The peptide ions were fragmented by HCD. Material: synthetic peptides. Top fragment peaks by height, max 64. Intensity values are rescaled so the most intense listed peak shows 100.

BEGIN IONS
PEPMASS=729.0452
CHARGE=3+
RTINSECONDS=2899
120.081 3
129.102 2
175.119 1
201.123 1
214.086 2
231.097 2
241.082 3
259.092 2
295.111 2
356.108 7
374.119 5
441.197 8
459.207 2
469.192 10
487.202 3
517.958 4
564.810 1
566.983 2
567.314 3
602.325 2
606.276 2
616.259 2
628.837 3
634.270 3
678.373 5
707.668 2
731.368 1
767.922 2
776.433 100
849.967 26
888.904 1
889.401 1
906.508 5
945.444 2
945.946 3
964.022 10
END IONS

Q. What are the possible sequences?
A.
- EEDLFPVVQRQLEAVQER 99%

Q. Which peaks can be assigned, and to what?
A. Imm-F at 120.08 | y1 at 175.12 | a2 at 231.10 | b2-H2O at 241.08 | b2 at 259.09 | b3-H2O at 356.11 | b3 at 374.12 | a4 at 459.21 | b4-H2O at 469.19 | b4 at 487.20 | y9²⁺ at 564.81 | y5 at 602.33 | a5 at 606.28 | b5-H2O at 616.26 | y10²⁺ at 628.84 | b5 at 634.27 | y11²⁺ at 678.37 | y6 at 731.37 | y13-NH3²⁺ at 767.92 | y13²⁺ at 776.43 | y14²⁺ at 849.97 | y15²⁺ at 906.51 | y16²⁺ at 964.02

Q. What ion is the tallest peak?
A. The signal at m/z 776.433 corresponds to y13²⁺, namely the last 13 residues (PVVQRQLEAVQER), charge 2+.